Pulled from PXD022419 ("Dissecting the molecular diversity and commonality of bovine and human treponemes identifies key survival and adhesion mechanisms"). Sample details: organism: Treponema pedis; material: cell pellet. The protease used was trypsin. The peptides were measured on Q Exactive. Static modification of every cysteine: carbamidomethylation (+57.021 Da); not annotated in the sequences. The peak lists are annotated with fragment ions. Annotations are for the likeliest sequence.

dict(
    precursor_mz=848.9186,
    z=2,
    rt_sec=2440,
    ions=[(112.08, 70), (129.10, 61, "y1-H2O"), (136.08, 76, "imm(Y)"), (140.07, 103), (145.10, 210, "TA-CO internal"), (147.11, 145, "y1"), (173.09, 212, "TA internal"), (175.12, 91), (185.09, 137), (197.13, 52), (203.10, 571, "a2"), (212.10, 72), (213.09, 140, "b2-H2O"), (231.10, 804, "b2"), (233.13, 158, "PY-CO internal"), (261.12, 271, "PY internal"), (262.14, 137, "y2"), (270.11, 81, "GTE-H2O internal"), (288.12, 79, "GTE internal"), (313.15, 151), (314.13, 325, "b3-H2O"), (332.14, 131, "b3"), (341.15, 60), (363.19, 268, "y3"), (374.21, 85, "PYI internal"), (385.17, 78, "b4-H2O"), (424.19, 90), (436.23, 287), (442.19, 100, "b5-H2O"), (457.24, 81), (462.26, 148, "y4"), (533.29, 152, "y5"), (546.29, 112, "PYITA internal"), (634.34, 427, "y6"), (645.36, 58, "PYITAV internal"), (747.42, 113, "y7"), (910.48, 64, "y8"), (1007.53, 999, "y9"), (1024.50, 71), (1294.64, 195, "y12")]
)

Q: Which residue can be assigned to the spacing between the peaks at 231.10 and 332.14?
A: A gap of 101.04 fits threonine (T), residue mass 101.05.

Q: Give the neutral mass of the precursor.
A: Applying (m/z − 1.00728) × 2 yields 1695.823 Da.

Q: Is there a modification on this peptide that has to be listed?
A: No modifications to list.

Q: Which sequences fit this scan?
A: TETAGTEPYITAVTDK, 99%

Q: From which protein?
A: DUF4469 domain-containing protein (TPE_1290, S5ZUB4, Treponema pedis), residues 21 to 36.

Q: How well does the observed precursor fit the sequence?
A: The calculated m/z is 848.9174, so the error is +1.4 ppm.

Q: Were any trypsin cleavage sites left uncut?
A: Missed cleavages: none.